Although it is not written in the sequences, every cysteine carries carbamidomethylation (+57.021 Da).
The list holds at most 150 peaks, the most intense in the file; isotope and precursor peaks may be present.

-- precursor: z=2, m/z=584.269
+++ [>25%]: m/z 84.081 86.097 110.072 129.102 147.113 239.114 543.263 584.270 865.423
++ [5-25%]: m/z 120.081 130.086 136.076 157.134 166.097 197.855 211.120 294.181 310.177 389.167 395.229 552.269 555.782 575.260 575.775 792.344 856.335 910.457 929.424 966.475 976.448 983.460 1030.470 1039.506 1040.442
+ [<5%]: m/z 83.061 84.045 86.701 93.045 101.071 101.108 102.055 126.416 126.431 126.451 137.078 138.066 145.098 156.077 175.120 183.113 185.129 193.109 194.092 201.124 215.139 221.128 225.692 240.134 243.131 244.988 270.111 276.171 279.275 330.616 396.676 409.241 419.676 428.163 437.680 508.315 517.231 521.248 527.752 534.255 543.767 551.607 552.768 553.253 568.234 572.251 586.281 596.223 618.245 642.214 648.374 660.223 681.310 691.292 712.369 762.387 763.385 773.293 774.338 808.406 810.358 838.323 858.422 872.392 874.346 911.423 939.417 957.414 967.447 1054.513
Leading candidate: HTGCGM(+15.99)LTFK
Confidence: very strong, 99%
Formula: C49H78N14O15S2
Cleavages seen: 8 of 9
Precursor neutral mass: 1166.523 Da
Residues whose order the peaks leave open: G5-M6
Annotation:
ion	m/z
y1	147.113
y2	294.181
y3	395.229
y4	508.315
y6	712.369
y7	872.392
y8	929.424
y9	1030.470
b2	239.114
b6	660.223
b6^2+	330.616
b8	874.346
b8^2+	437.680
y1-H2O	129.102
y1-NH3	130.086
y2-H2O	276.171
y6-CH4SO	648.374
y7-CH4SO	808.406
y8-CH4SO	865.423
y8-H2O	911.423
y9-CH4SO	966.475
b6-CH4SO	596.223
b6-H2O	642.214
b8-CH4SO	810.358
b8-H2O	856.335
a2	211.120
parent-CH4SO^2+	552.269
parent-H2O^2+	575.260
parent^2+	584.270
internal LT	215.139
K-NH3 immonium	84.081
L/I immonium	86.097
K immonium	101.108
H immonium	110.072
F immonium	120.081
parent-CH4SO^2+ 13C	552.768

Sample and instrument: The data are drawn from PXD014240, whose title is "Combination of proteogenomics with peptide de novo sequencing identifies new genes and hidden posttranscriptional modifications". Organism(s): Sordaria macrospora. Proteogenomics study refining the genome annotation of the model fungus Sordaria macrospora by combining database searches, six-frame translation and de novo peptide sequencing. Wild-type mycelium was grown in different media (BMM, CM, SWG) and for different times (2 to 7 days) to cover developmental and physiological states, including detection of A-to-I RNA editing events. Experimental condition: strain: R19027 (wild type); genotype: wild type; genome: PRJNA391581; material: mycelium; time: 7 days; medium: BMM liquid medium; method: trypsin digestion, pH 8. Cleaved with trypsin.